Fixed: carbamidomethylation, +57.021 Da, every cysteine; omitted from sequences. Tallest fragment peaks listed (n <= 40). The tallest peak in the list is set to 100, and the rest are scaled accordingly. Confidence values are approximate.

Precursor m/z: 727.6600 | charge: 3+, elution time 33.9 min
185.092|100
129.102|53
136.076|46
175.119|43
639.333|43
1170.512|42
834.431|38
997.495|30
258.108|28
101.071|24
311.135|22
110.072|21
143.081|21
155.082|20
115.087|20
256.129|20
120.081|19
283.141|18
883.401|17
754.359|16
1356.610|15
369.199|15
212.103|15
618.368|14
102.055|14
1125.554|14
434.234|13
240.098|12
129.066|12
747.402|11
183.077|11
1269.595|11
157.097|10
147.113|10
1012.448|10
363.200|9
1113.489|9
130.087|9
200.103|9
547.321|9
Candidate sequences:
#1 (carb)-AAADGGGPGGASVGTEEDGGGVGHR, probability 90%
Modifications: carbamylation on the N-terminus
Chemical formula: C85H133N31O37
Precursor error: +4.7 ppm
Source protein: Structural maintenance of chromosomes flexible hinge domain-containing protein 1 (SMCHD1, A6NHR9)
Protein positions: 2-26
Organism: Homo sapiens
Residues the ladder does not order: A1-A11, S12-V13, G19-V22, G23-H24
Peaks accounted for:
175.119	y1 +R
369.199	y3 +GH
639.333	y7
754.359	y8 +D
883.401	y9 +E
1012.448	y10 +E
1113.489	y11 +T
1170.512	y12 +G
1356.610	y14 +SV
212.103	internal GGP
258.108	internal AAD
283.141	internal PGGA
102.055	E immonium
110.072	H immonium

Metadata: The sample was obtained from Homo sapiens. Recorded for this sample: material: peripheral blood mononuclear cells; treatment: untreated control; extract: nuclear proteins; method: Q Exactive LC-MS/MS. Digestion: trypsin. Precursor fragmentation: HCD.